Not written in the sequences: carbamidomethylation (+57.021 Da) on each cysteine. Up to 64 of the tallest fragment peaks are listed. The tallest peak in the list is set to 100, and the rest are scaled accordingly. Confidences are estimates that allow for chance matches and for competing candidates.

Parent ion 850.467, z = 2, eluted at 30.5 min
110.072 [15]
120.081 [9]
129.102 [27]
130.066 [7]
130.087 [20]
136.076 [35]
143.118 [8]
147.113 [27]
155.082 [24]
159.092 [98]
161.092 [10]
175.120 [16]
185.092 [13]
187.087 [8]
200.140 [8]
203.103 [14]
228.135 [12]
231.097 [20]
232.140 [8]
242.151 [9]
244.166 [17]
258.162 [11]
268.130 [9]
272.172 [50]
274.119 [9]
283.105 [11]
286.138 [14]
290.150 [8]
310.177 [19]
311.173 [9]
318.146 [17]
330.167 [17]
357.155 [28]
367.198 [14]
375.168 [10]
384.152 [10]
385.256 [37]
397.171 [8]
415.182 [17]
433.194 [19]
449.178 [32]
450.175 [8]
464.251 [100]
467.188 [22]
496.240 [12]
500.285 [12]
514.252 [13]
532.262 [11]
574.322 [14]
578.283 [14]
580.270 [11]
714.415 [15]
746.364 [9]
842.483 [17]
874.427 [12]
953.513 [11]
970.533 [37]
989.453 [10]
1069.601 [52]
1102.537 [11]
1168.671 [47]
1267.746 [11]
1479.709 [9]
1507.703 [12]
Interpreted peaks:
175.120 → y1
185.092 → b2-H2O
203.103 → b2
272.172 → y2
286.138 → b3-H2O
330.167 → int. TEV
385.256 → y3
415.182 → b4-H2O
433.194 → b4
500.285 → y4
514.252 → b5-H2O
532.262 → b5
714.415 → y6
953.513 → y8-NH3
970.533 → y8
1069.601 → y9
1168.671 → y10
1267.746 → y11
Possible peptides:
  TTTEVVVQQTIDIPR [very strong, 99%]
Modified residues: none; Protein: Type III restriction endonuclease subunit R (A1356_20115, A0A291II28); Location: 587-601; Measured neutral mass: 1698.919 Da

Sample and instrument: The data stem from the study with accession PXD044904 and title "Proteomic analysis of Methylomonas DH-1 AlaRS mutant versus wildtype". The origin of the sample is Methylomonas sp. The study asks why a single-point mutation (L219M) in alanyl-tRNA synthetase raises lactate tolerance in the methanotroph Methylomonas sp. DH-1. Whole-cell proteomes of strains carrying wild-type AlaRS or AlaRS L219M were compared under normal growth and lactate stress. Sample conditions: strain: DH-1; material: cells; medium: nitrate mineral salts medium with 20% methane. Digestion of the proteins employed trypsin. These are HCD spectra acquired on Q Exactive Plus.